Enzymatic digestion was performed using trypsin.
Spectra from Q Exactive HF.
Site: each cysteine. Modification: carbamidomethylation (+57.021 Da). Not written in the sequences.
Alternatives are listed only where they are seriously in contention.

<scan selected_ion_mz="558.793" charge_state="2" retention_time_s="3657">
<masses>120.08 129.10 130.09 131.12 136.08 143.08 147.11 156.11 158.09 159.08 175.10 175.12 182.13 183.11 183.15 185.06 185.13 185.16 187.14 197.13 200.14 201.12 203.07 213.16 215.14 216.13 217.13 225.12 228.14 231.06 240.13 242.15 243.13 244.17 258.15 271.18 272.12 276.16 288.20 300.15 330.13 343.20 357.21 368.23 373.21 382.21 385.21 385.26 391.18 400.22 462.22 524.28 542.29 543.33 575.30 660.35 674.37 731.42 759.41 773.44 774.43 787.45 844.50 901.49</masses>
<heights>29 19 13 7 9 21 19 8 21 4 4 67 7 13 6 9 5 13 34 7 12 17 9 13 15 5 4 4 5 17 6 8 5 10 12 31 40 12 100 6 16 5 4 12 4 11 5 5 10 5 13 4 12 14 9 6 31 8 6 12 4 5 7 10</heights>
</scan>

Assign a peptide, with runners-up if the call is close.
DDVLVIADEK 99%

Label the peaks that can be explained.
129.10,y1-H2O
130.09,y1-NH3
147.11,y1
203.07,a2
231.06,b2
258.15,y2-H2O
276.16,y2
300.15,int. IAD
330.13,b3
391.18,y3
462.22,y4
524.28,b5-H2O
542.29,b5
575.30,y5
674.37,y6
787.45,y7
Probably mixed in: TLQVMGTPIR/2 at m/z 558.32, with y1 175.12, b2 215.14, y2 288.20, b3 343.20, y3 385.26, y5 543.33, y7 773.44, y8 901.49